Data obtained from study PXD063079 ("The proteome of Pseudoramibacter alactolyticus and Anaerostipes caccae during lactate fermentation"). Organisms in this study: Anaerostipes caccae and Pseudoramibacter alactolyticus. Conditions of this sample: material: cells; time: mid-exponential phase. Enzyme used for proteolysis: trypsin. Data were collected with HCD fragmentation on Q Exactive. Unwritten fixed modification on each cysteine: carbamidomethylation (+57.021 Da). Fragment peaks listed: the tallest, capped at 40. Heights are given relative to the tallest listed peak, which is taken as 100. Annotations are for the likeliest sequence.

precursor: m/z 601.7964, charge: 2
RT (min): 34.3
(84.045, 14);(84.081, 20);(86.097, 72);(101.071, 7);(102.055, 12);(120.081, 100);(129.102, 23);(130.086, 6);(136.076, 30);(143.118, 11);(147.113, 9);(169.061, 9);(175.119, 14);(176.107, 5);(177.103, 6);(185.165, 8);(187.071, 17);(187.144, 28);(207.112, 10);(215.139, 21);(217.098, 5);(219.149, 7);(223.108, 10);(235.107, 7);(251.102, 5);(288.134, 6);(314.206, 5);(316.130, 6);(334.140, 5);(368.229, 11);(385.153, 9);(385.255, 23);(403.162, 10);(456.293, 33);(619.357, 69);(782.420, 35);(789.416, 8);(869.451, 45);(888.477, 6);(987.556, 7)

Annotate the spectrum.
84.045 (imm E-H2O), 86.097 (imm L/I), 102.055 (a1), 120.081 (imm F), 136.076 (imm Y), 169.061 (b2-H2O), 175.119 (y1), 187.071 (b2), 207.112 (internal FS-CO), 217.098 (internal FS-H2O), 223.108 (internal SY-CO), 235.107 (internal FS), 251.102 (internal SY), 316.130 (b3-H2O), 334.140 (b3), 368.229 (y3-NH3), 385.255 (y3), 403.162 (b4-H2O), 456.293 (y4), 619.357 (y5), 782.420 (y6), 869.451 (y7)

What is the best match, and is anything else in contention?
EGFSYYAPIR (confidence 0.99)

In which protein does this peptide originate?
Butyryl-CoA:acetate CoA-transferase (ANACAC_01149, B0MC58, Anaerostipes caccae), residues 93 to 102.

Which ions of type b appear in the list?
b2 and b3.

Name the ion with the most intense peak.
Peak at m/z 120.081, assigned imm F: the immonium ion of phenylalanine.